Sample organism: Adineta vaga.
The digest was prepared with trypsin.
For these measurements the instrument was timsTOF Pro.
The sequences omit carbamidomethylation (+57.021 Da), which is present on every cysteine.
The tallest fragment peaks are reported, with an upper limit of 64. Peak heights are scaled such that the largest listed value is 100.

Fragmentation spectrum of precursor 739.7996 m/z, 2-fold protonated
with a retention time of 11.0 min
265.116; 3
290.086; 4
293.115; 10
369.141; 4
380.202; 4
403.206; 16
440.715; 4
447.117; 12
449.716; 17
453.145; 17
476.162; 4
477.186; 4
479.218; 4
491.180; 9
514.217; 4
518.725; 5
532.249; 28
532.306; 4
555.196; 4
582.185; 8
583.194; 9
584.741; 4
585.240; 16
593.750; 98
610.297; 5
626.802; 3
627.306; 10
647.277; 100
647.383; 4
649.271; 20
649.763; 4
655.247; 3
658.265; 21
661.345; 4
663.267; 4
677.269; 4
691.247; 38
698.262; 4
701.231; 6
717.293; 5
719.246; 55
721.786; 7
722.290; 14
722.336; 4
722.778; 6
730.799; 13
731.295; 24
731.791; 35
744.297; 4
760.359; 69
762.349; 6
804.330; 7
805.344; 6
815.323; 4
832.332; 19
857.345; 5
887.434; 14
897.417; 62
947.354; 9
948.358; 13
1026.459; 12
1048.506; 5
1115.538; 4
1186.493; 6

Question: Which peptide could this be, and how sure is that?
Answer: YECEHIDENNR
Confidence in the match: confident, 99%

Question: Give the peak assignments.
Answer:
403.206,y3
532.249,y4
647.277,y5
760.359,y6
897.417,y7
1026.459,y8
1186.493,y9
593.750,y9^2
658.265,y10^2
293.115,b2
453.145,b3
582.185,b4
719.246,b5
832.332,b6
947.354,b7
584.741,y9-H2O^2
585.240,y9-NH3^2
649.271,y10-H2O^2
649.763,y10-NH3^2
701.231,b5-H2O
265.116,a2
730.799,p-H2O^2
731.295,p-NH3^2
731.791,p-NH3^2 iso1

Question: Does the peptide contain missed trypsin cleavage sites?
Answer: No missed cleavages.

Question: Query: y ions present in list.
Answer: y3, y4, y5, y6, y7, y8, y9 and y10.

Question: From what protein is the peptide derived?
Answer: Splicing factor 45 (EDS130_LOCUS26527, A0A814Y1A3, Adineta ricciae), residues 1019 to 1029; it is shared, with other genes numbering 1.

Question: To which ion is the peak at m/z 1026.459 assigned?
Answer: Ion: y8. m/z: 1026.459. Corresponds to the last 8 residues (EHIDENNR), charge 1+.